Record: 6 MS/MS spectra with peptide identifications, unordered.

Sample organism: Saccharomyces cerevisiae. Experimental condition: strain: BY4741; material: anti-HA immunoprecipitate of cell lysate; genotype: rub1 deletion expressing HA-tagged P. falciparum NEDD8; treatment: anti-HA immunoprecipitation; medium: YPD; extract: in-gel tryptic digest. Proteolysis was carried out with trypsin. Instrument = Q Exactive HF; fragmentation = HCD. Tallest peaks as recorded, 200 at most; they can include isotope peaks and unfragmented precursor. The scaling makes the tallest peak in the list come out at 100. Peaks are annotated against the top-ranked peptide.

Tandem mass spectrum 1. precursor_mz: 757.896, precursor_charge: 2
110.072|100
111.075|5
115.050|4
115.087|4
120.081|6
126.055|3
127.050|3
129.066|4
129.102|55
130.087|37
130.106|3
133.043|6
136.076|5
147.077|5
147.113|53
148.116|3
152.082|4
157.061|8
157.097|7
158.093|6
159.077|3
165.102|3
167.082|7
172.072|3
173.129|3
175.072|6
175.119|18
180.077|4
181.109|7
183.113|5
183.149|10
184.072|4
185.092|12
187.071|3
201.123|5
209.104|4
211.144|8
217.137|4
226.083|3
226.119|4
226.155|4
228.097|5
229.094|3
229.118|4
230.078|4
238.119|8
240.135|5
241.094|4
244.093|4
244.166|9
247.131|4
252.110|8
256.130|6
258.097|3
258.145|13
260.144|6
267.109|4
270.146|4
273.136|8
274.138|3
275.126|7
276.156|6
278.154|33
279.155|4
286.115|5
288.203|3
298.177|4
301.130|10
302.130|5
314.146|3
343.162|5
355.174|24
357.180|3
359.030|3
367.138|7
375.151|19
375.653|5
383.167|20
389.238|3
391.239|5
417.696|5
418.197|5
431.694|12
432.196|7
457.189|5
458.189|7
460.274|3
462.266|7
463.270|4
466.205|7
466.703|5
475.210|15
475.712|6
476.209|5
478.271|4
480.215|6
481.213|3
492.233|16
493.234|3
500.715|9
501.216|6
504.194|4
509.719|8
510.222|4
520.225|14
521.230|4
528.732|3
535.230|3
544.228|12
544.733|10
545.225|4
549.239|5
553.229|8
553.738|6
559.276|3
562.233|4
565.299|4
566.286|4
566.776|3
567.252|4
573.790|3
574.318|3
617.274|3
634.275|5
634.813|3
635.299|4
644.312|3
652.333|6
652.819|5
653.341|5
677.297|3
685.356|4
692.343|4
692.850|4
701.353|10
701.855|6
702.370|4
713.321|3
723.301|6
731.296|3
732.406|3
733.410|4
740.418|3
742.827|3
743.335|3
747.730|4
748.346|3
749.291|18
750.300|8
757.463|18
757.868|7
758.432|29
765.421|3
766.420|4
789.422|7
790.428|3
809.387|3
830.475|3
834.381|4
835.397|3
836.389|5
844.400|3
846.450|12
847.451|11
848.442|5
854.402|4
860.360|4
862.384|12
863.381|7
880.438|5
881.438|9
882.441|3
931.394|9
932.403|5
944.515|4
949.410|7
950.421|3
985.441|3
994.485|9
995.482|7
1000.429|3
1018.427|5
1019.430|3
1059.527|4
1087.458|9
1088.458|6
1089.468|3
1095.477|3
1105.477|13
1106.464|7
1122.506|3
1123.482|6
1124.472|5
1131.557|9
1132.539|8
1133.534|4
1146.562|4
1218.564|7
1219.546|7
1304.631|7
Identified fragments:
* 147.113 = y1 +K
* 276.156 = y2 +E
* 389.238 = y3 +L
* 460.274 = y4 +A
* 574.318 = y5 +N
* 702.370 = y6 +Q
* 830.475 = y7 +K
* 944.515 = y8 +N
* 1059.527 = y9 +D
* 1146.562 = y10 +S
* 573.790 = y10²⁺
* 1304.631 = y12 +SA
* 652.819 = y12²⁺
* 701.353 = y13²⁺ +P
* 211.144 = b2 +LP
* 298.177 = b3 +S
* 129.102 = y1-H2O
* 130.087 = y1-NH3
* 258.145 = y2-H2O
* 685.356 = y6-NH3
* 644.312 = y12-NH3²⁺
* 692.343 = y13-H2O²⁺
* 692.850 = y13-NH3²⁺
* 183.149 = a2
* 130.106 = y1-H2O iso1
* 148.116 = y1 iso1
* 701.855 = y13²⁺ iso1
Peptide call: LPSASDNKQNALEK
Probability correct: 90%
From protein: Protein SSD1 (SSD1, P24276)

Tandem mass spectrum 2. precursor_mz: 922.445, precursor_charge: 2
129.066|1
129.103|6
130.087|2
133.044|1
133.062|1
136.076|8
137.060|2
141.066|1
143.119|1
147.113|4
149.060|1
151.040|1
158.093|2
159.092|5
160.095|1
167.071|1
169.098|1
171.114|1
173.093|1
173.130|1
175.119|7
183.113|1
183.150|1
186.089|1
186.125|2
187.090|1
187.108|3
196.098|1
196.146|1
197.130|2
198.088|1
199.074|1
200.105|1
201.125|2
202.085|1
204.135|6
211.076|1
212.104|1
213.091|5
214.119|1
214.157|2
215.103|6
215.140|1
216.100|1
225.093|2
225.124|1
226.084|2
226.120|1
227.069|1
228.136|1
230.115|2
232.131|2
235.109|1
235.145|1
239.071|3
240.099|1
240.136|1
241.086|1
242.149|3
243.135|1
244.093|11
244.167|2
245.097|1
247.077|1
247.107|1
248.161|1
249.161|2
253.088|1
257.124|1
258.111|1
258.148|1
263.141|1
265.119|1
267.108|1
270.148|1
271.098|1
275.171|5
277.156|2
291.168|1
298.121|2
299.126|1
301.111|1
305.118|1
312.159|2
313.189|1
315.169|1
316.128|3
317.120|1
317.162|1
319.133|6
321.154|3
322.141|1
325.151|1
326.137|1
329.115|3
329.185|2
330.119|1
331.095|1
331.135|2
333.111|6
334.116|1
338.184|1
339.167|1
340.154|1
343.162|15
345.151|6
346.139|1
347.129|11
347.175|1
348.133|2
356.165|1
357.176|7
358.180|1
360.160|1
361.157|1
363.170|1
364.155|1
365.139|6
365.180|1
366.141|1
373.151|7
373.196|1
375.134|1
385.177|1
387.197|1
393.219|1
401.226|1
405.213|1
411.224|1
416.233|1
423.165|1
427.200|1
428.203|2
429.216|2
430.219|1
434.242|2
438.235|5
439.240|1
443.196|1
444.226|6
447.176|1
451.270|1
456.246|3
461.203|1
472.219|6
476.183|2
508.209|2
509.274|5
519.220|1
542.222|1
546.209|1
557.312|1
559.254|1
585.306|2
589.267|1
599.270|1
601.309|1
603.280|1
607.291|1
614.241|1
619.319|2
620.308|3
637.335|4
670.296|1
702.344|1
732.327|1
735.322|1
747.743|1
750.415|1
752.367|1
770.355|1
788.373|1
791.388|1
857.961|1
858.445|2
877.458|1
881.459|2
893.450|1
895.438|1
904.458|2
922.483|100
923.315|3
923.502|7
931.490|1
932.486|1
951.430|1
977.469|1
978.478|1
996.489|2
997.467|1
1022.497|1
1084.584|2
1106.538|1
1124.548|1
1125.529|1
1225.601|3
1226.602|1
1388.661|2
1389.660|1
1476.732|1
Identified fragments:
* 147.113 = y1 +K
* 204.135 = y2 +G
* 275.171 = y3 +A
* 438.235 = y4 +Y
* 509.274 = y5 +A
* 637.335 = y6 +Q
* 750.415 = y7 +I
* 881.459 = y8 +M
* 996.489 = y9 +D
* 1124.548 = y10 +Q
* 1225.601 = y11 +T
* 1388.661 = y12 +Y
* 215.103 = b2 +VD
* 343.162 = b3 +Q
* 456.246 = b4 +L
* 619.319 = b5 +Y
* 129.103 = y1-H2O
* 130.087 = y1-NH3
* 186.125 = y2-H2O
* 258.148 = y3-NH3
* 620.308 = y6-NH3
* 978.478 = y9-H2O
* 1106.538 = y10-H2O
* 325.151 = b3-H2O
* 326.137 = b3-NH3
* 601.309 = b5-H2O
* 702.344 = b6-H2O
* 187.108 = a2
* 315.169 = a3
* 313.189 = int IQA
* 357.176 = int DQL
* 360.160 = int DMI
* 363.170 = int QAY
* 375.134 = int QDM
* 405.213 = int QLY
* 444.226 = int MIQA
* 476.183 = int TQDM
* 508.209 = int YTQD
* 136.076 = Imm-Y
* 358.180 = int DQL iso1
* 439.240 = y4 iso1
* 1226.602 = y11 iso1
* 1389.660 = y12 iso1
Peptide call: VDQLYTQDMIQAYAGK
Probability correct: 99%
From protein: Myosin-2 (MYO2, P19524)

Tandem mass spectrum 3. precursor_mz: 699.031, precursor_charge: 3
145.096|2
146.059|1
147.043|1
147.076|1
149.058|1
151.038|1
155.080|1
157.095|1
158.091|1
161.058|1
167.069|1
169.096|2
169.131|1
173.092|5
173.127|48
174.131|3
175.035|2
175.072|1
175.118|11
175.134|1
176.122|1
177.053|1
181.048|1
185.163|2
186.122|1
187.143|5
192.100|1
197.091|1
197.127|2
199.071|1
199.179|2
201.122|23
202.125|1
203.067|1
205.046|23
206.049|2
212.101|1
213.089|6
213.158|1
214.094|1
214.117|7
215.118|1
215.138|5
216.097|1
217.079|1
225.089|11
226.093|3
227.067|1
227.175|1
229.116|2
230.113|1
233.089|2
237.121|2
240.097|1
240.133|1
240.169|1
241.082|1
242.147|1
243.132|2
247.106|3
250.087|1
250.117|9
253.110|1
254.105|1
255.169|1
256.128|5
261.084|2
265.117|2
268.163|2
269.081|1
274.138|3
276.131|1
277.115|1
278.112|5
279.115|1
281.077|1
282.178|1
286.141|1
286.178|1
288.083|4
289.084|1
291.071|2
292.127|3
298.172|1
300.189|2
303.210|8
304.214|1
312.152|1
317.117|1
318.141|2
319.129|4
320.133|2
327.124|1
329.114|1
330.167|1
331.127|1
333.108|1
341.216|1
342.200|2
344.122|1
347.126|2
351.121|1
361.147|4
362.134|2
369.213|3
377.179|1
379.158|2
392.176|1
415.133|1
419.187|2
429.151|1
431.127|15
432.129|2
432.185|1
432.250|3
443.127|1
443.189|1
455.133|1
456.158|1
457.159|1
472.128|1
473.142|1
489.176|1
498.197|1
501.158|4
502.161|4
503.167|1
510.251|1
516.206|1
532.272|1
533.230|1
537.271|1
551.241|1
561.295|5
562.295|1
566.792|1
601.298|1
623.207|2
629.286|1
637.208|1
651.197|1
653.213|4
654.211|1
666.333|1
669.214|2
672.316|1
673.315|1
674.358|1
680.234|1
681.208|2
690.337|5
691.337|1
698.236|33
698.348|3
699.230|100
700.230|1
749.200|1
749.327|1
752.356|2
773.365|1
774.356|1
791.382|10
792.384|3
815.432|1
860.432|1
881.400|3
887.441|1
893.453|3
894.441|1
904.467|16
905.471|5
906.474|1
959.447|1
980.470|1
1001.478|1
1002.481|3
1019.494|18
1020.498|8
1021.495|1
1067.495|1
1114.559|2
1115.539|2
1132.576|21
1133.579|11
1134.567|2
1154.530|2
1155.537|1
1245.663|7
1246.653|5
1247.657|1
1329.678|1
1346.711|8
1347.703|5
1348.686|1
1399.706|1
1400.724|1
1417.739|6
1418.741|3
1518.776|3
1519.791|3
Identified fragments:
* 175.118 = y1 +R
* 303.210 = y2 +K
* 432.250 = y3 +E
* 561.295 = y4 +E
* 690.337 = y5 +E
* 791.382 = y6 +T
* 904.467 = y7 +L
* 1019.494 = y8 +D
* 510.251 = y8²⁺
* 1132.576 = y9 +L
* 566.792 = y9²⁺
* 1245.663 = y10 +I
* 1346.711 = y11 +T
* 1417.739 = y12 +A
* 1518.776 = y13 +T
* 201.122 = b2 +SL
* 300.189 = b3 +V
* 158.091 = y1-NH3
* 773.365 = y6-H2O
* 774.356 = y6-NH3
* 887.441 = y7-NH3
* 1001.478 = y8-H2O
* 1114.559 = y9-H2O
* 1115.539 = y9-NH3
* 1329.678 = y11-NH3
* 282.178 = b3-H2O
* 173.127 = a2
* 145.096 = int TA-CO
* 155.080 = int TA-H2O
* 173.092 = int TA
* 185.163 = int LV-CO
* 186.122 = int VN-CO
* 187.143 = int TI-CO
* 197.127 = int TI-H2O
* 199.179 = int IL-CO
* 213.158 = int LV
* 214.117 = int VN
* 215.138 = int TI
* 227.175 = int IL
* 229.116 = int LD
* 237.121 = int YT-CO
* 247.106 = int YT-H2O
* 250.117 = int NY-CO
* 256.128 = int TAT-H2O
* 265.117 = int YT
* 274.138 = int TAT
* 278.112 = int NY
* 342.200 = int ILD
* 361.147 = int NYT-H2O
* 377.179 = int VNY
* 379.158 = int NYT
* 489.176 = int TEEE
* 174.131 = a2 iso1
* 176.122 = y1 iso1
* 202.125 = b2 iso1
* 215.118 = int VN iso1
* 279.115 = int NY iso1
* 304.214 = y2 iso1
* 562.295 = y4 iso1
* 691.337 = y5 iso1
* 792.384 = y6 iso1
* 905.471 = y7 iso1
* 906.474 = y7 iso2
* 1020.498 = y8 iso1
* 1021.495 = y8 iso2
* 1133.579 = y9 iso1
* 1347.703 = y11 iso1
* 1418.741 = y12 iso1
* 1519.791 = y13 iso1
Peptide call: SLVNYTATILDLTEEEKR
Probability correct: 99%
From protein: Uncharacterized protein YMR196W (YMR196W, Q04336)

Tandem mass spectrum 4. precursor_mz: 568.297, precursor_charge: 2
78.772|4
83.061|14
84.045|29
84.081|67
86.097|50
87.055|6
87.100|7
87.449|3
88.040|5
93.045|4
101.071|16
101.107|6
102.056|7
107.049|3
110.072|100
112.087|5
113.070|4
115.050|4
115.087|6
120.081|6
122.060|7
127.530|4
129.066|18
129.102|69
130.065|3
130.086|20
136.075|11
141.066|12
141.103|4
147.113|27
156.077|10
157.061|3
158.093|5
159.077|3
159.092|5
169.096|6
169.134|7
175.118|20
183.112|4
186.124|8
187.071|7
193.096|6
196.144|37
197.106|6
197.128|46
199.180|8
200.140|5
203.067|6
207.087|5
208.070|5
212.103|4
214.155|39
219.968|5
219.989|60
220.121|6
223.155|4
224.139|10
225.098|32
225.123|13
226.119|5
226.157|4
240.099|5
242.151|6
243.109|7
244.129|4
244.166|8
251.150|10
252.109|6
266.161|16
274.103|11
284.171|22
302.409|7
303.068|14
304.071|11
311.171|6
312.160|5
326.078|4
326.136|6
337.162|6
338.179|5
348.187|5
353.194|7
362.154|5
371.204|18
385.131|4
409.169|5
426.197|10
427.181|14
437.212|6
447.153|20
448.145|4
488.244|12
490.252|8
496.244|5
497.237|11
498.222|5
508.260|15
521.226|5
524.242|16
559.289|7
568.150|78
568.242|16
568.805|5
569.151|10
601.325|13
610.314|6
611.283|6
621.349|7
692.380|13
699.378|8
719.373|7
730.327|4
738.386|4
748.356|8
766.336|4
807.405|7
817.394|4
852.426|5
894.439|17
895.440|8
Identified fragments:
* 147.113 = y1 +K
* 284.171 = y2 +H
* 371.204 = y3 +S
* 508.260 = y4 +H
* 621.349 = y5 +L
* 311.171 = y5²⁺
* 692.380 = y6 +A
* 807.405 = y7 +D
* 894.439 = y8 +S
* 242.151 = b2 +QL
* 852.426 = b8
* 129.102 = y1-H2O
* 130.086 = y1-NH3
* 266.161 = y2-H2O
* 353.194 = y3-H2O
* 490.252 = y4-H2O
* 338.179 = y6-NH3²⁺
* 224.139 = b2-H2O
* 225.123 = b2-NH3
* 312.160 = b3-NH3
* 426.197 = b4-H2O
* 427.181 = b4-NH3
* 497.237 = b5-H2O
* 498.222 = b5-NH3
* 610.314 = b6-H2O
* 748.356 = b7-NH3
* 101.071 = a1
* 214.155 = a2
* 559.289 = precursor-H2O²⁺
* 274.103 = int SDA
* 362.154 = int HSH
* 437.212 = int DALH
* 84.045 = Imm-Q-NH3
* 84.081 = Imm-K-NH3
* 86.097 = Imm-L/I
* 88.040 = Imm-D
* 101.107 = Imm-K
* 110.072 = Imm-H
* 87.100 = Imm-L/I iso1
* 895.440 = y8 iso1
Peptide call: QLSDALHSHK
Probability correct: 99%
From protein: Glycine dehydrogenase (decarboxylating), mitochondrial (GCV2, P49095)

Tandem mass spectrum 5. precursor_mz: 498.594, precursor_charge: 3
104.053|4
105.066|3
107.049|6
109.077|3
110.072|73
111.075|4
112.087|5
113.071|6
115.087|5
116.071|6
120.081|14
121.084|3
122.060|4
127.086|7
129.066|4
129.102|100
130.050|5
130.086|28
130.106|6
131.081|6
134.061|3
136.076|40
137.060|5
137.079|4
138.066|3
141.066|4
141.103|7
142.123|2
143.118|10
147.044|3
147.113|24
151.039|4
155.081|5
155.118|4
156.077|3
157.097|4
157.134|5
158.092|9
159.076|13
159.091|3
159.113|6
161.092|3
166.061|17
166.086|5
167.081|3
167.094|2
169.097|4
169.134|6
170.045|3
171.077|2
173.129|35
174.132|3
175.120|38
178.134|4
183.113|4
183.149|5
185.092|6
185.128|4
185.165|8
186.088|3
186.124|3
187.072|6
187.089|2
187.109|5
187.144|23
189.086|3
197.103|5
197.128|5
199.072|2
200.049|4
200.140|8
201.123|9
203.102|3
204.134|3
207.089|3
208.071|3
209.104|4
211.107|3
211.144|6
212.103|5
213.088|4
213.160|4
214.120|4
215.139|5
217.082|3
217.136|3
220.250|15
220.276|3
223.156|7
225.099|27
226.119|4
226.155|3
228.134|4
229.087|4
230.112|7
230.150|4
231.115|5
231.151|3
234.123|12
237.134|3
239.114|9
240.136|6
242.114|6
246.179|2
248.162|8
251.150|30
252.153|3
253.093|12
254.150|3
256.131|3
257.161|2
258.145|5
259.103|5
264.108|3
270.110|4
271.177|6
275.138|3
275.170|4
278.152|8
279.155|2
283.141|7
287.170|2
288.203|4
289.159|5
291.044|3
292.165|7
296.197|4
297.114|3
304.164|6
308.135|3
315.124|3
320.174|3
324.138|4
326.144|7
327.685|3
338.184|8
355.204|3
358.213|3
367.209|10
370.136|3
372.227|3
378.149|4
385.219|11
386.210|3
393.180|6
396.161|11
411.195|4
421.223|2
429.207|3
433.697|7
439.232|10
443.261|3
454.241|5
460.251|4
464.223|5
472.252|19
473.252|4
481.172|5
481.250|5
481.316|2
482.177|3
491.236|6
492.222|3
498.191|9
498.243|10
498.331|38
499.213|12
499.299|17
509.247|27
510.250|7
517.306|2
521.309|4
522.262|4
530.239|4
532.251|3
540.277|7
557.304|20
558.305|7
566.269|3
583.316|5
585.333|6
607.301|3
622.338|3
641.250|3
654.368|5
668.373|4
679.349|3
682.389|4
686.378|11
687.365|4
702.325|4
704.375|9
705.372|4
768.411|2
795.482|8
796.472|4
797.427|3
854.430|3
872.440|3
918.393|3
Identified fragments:
* 147.113 = y1 +K
* 248.162 = y2 +T
* 385.219 = y3 +H
* 472.252 = y4 +S
* 585.333 = y5 +I
* 686.378 = y6 +T
* 872.440 = y8 +GE
* 251.150 = b2 +IH
* 338.184 = b3 +S
* 509.247 = b5 +GN
* 622.338 = b6 +L
* 679.349 = b7 +G
* 129.102 = y1-H2O
* 130.086 = y1-NH3
* 230.150 = y2-H2O
* 116.071 = y2-NH3²⁺
* 367.209 = y3-H2O
* 454.241 = y4-H2O
* 668.373 = y6-H2O
* 797.427 = y7-H2O
* 854.430 = y8-H2O
* 320.174 = b3-H2O
* 491.236 = b5-H2O
* 492.222 = b5-NH3
* 223.156 = a2
* 481.250 = a5
* 259.103 = int SGN
* 308.135 = int SHT-H2O
* 326.144 = int SHT
* 396.161 = int HSGN
* 439.232 = int TISH
* 110.072 = Imm-H
* 111.075 = Imm-H iso1
* 130.106 = y1-H2O iso1
* 252.153 = b2 iso1
* 473.252 = y4 iso1
* 510.250 = b5 iso1
Peptide call: IHSGNLGETISHTK
Probability correct: 99%
From protein: Regulatory protein ADR1 (ADR1, P07248)

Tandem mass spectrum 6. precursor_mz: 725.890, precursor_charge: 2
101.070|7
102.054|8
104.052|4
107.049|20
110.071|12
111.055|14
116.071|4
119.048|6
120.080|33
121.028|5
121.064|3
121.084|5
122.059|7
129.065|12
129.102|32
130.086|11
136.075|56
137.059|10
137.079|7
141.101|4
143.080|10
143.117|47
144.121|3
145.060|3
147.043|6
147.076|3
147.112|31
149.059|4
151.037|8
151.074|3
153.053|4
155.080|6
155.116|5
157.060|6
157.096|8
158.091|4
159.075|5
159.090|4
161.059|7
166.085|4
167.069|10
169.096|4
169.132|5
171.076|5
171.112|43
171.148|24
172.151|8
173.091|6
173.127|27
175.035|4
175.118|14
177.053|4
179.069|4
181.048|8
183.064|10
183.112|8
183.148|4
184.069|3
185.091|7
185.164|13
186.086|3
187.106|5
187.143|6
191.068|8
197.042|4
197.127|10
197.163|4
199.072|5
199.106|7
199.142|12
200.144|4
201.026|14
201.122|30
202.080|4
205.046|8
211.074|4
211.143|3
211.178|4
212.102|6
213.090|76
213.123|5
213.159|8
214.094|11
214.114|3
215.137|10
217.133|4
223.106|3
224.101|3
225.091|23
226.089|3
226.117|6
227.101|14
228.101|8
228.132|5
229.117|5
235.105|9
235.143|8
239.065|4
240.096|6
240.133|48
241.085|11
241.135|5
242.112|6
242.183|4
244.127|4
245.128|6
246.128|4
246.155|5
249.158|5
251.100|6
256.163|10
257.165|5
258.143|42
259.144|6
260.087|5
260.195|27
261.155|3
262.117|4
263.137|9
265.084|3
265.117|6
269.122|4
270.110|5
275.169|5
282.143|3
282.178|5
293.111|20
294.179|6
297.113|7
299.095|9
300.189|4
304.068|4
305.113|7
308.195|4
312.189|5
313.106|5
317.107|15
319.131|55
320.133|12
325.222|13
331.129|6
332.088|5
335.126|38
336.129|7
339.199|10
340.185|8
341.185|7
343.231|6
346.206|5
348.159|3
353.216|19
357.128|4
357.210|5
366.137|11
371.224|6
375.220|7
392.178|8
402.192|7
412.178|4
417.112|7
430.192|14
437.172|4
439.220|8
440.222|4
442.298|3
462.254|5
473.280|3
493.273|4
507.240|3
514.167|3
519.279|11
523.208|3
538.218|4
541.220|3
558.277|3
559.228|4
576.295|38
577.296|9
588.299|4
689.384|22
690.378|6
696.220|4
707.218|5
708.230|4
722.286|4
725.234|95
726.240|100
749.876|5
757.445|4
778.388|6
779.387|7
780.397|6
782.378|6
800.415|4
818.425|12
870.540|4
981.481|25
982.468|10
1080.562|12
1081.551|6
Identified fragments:
* 147.112 = y1 +K
* 260.195 = y2 +L
* 375.220 = y3 +D
* 462.254 = y4 +S
* 519.279 = y5 +G
* 576.295 = y6 +G
* 689.384 = y7 +I
* 818.425 = y8 +E
* 981.481 = y9 +Y
* 1080.562 = y10 +V
* 171.112 = b2 +GL
* 258.143 = b3 +S
* 371.224 = b4 +L
* 129.102 = y1-H2O
* 130.086 = y1-NH3
* 242.183 = y2-H2O
* 357.210 = y3-H2O
* 558.277 = y6-H2O
* 800.415 = y8-H2O
* 240.133 = b3-H2O
* 353.216 = b4-H2O
* 143.117 = a2
* 343.231 = a4
* 184.069 = int GGS-H2O
* 202.080 = int GGS
* 228.132 = int IGG
* 260.087 = int GSD
* 282.178 = int SLV-H2O
* 300.189 = int SLV
* 317.107 = int GGSD
* 392.178 = int VYE
* 102.054 = Imm-E
* 136.075 = Imm-Y
* 137.079 = Imm-Y iso1
* 144.121 = a2 iso1
* 241.135 = b3-H2O iso1
* 259.144 = b3 iso1
* 577.296 = y6 iso1
Peptide call: GLSLVYEIGGSDLK
Probability correct: 99%
From protein: Proteasome component ECM29 (ECM29, P38737)